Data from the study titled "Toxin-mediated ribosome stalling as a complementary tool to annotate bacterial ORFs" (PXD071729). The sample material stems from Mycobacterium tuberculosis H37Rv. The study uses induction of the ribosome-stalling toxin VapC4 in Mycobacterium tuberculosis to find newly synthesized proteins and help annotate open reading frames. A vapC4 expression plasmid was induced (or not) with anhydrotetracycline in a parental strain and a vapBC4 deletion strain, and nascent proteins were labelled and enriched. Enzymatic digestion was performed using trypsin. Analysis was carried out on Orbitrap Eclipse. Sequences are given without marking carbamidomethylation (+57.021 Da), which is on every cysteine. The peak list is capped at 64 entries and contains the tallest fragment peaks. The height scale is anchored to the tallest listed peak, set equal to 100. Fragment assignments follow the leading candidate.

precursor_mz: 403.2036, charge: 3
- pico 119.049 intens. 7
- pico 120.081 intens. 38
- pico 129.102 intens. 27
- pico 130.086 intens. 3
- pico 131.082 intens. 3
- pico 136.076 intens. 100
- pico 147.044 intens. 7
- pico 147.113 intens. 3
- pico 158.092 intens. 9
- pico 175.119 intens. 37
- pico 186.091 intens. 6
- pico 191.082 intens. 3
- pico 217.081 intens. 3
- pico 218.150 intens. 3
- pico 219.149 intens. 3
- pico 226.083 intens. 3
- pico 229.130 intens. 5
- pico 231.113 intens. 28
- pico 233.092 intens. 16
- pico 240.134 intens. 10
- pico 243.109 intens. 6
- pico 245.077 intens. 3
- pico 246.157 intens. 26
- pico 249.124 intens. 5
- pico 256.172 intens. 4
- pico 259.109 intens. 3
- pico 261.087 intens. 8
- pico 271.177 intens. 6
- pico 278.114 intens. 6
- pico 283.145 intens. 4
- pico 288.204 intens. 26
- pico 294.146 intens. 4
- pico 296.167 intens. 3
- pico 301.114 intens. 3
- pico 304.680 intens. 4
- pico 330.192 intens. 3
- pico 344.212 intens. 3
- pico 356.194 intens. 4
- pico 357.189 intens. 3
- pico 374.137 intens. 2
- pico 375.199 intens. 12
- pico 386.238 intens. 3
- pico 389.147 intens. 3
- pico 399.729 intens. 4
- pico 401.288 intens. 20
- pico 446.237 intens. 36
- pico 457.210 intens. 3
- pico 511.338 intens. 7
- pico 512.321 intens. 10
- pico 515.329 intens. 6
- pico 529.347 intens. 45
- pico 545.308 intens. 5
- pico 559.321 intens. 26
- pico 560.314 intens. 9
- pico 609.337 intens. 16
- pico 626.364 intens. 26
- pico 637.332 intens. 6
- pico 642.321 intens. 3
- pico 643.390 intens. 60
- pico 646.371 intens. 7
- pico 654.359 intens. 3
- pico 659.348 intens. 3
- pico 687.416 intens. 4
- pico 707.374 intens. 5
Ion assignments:
mz,ion
175.119,y1+ +R
246.157,y2+ +A
375.199,y3+ +E
446.237,y4+ +A
559.321,y5+ +I
687.416,y6+ +K
344.212,y6++
158.092,y1-NH3+
229.130,y2-NH3+
357.189,y3-H2O+
399.729,y7-H2O++
259.109,b2-H2O+
374.137,b3-H2O+
249.124,a2+
120.081,imm(F)
Candidates, best first:
- EFDEKIAEAR - 0.99
Chemical formula: C52H82N14O19
Precursor error: +0.7 ppm
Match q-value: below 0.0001
Neutral mass: 1206.589 Da
Order not fixed by the main ion series: E1-E4